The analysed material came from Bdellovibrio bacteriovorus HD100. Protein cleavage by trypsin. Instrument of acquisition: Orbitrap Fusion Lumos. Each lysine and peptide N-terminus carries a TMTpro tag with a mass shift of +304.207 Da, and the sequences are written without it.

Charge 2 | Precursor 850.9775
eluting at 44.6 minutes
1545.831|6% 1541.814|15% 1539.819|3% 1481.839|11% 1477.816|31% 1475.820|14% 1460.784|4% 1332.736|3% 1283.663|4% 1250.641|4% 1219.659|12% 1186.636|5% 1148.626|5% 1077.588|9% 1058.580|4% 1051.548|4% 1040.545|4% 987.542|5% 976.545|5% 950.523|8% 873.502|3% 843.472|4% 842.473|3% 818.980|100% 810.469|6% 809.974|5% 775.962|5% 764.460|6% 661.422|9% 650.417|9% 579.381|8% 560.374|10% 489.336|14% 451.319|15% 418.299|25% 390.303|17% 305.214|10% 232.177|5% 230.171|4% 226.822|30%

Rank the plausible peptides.
IAATM(ox)ENAQK - very strong

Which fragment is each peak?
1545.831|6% [?] 1541.814|15% [?] 1539.819|3% [?] 1481.839|11% [?] 1477.816|31% [?] 1475.820|14% [?] 1460.784|4% [?] 1332.736|3% [?] 1283.663|4% [y9] 1250.641|4% [b9] 1219.659|12% [y9-CH4SO] 1186.636|5% [b9-CH4SO] 1148.626|5% [y8-CH4SO] 1077.588|9% [y7-CH4SO] 1058.580|4% [b8-CH4SO] 1051.548|4% [b7] 1040.545|4% [y6] 987.542|5% [b7-CH4SO] 976.545|5% [y6-CH4SO] 950.523|8% [?] 873.502|3% [b6-CH4SO] 843.472|4% [?] 842.473|3% [precursor-NH3 2+] 818.980|100% [precursor-CH4SO 2+] 810.469|6% [?] 809.974|5% [?] 775.962|5% [?] 764.460|6% [y4] 661.422|9% [b4] 650.417|9% [y3] 579.381|8% [y2] 560.374|10% [b3] 489.336|14% [b2] 451.319|15% [y1] 418.299|25% [b1] 390.303|17% [a1] 305.214|10% [whole tag] 232.177|5% [?] 230.171|4% [?] 226.822|30% [?]

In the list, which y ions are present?
y1, y2, y3, y4, y6 and y9.